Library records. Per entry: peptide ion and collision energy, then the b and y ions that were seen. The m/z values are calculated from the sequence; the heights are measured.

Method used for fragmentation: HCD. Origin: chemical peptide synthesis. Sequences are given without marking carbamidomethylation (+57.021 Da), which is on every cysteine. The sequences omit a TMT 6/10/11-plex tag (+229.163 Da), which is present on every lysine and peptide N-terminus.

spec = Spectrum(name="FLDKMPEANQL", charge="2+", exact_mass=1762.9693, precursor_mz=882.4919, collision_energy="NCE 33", mz_array=np.array([374.203,377.239,490.323,547.328,595.854,605.350,660.375,671.336,695.894,752.915,816.945,962.608,1093.648,1159.634,1274.661,1319.743,1387.745]), intensity_array=np.array([6,31,17,40,6,61,71,26,38,88,100,13,29,34,9,7,12]), ann=["y3+","b1+","b2+","b5++","b6++","b3+","b7++","y6+","b8++","b9++","b10++","b4+","b5+","y8+","y9+","b7+","y10+"])

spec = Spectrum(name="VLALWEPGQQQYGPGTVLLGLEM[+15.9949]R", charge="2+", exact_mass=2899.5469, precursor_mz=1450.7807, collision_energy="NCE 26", mz_array=np.array([175.119,322.154,329.239,442.323,451.197,513.360,621.302,626.444,734.387,812.523,847.471,941.566,946.539,980.501,1038.619,1201.661,1258.682,1286.665,1351.757,1421.746,1479.816,1959.996]), intensity_array=np.array([3,6,9,9,5,19,17,36,6,28,9,100,3,8,3,5,9,3,3,5,3,6]), ann=["y1+","y2+","b1+","b2+","y3+","b3+","y5+","b4+","y6+","b5+","y7+","b6+","y8+","y18++","b7+","y11+","y12+","y23++","b10+","y13+","b11+","y18+"])

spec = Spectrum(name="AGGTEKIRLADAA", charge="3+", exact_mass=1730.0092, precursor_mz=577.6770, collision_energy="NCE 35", mz_array=np.array([301.207,501.803,543.845,558.345,645.341,715.912]), intensity_array=np.array([20,100,60,80,20,60]), ann=["b1+","b6++","y8++","b7++","b5+","y12++"])

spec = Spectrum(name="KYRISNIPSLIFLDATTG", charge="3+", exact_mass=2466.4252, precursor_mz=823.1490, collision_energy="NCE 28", mz_array=np.array([177.087,278.135,349.172,464.199,577.283,610.879,667.421,724.351,759.464,816.006,872.548,946.082,1002.624,1060.138,1095.656,1134.604,1146.180]), intensity_array=np.array([20,11,2,2,2,3,18,5,10,49,100,61,26,39,49,2,21]), ann=["y2+","y3+","y4+","y5+","y6+","b6++","b7++","y7+","b9++","b10++","b11++","b12++","b13++","b14++","b15++","y11+","b16++"])

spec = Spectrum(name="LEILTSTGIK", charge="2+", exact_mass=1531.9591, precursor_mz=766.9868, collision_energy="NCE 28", mz_array=np.array([343.254,376.276,472.297,489.360,546.381,585.381,647.429,698.465,734.461,799.513,835.509,886.545,948.593,987.592,1044.614,1061.677,1157.698,1190.719]), intensity_array=np.array([72,92,100,13,47,89,43,99,66,52,100,22,77,23,17,48,37,44]), ann=["b1+","y1+","b2+","y2+","y3+","b3+","y4+","b4+","y5+","b5+","y6+","b6+","y7+","b7+","b8+","y8+","b9+","y9+"])

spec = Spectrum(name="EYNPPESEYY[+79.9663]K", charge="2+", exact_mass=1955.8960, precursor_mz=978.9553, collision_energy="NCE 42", mz_array=np.array([359.213,376.276,522.276,612.773,619.305,636.319,733.372,782.369,959.467,998.443,1127.486,1175.542,1224.539,1321.591]), intensity_array=np.array([100,33,37,1,19,54,7,13,2,7,3,2,7,6]), ann=["b1+","y1+","b2+","y7++","y2+","b3+","b4+","y3+","b6+","y5+","y6+","b8+","y7+","y8+"])

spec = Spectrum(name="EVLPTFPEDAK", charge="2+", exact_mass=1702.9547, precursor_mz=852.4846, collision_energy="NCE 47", mz_array=np.array([359.213,376.276,447.313,458.281,562.340,571.365,691.382,788.435]), intensity_array=np.array([100,8,17,34,3,9,1,5]), ann=["b1+","y1+","y2+","b2+","y3+","b3+","y4+","y5+"])

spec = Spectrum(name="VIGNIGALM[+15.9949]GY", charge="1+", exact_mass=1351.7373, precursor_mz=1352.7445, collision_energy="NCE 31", mz_array=np.array([329.239,386.138,442.323,499.222,499.344,613.387,627.281,726.471,740.365,783.493,854.530,911.429,967.614,1024.513,1114.649,1171.671]), intensity_array=np.array([42,6,38,3,19,88,2,72,3,58,100,1,75,2,13,5]), ann=["b1+","y3+","b2+","y4+","b3+","b4+","y6+","b5+","y7+","b6+","b7+","y9+","b8+","y10+","b9+","b10+"])

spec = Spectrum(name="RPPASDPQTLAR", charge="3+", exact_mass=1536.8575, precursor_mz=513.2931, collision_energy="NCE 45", mz_array=np.array([175.119,193.639,242.166,246.156,290.692,326.211,343.203,359.240,369.727,386.271,427.240,460.288,475.766,539.796,588.346,590.320,685.399,738.446,800.426,853.473,887.458,958.495,1055.548,1078.584,1152.601]), intensity_array=np.array([44,2,2,7,2,2,3,7,6,10,100,17,9,17,13,4,72,2,2,14,2,2,2,1,4]), ann=["y1+","b1++","b2++","y2+","b3++","b4++","y6++","y3+","b5++","b1+","b6++","y4+","b7++","b8++","y5+","b9++","y6+","b5+","y7+","b6+","y8+","y9+","y10+","b8+","y11+"])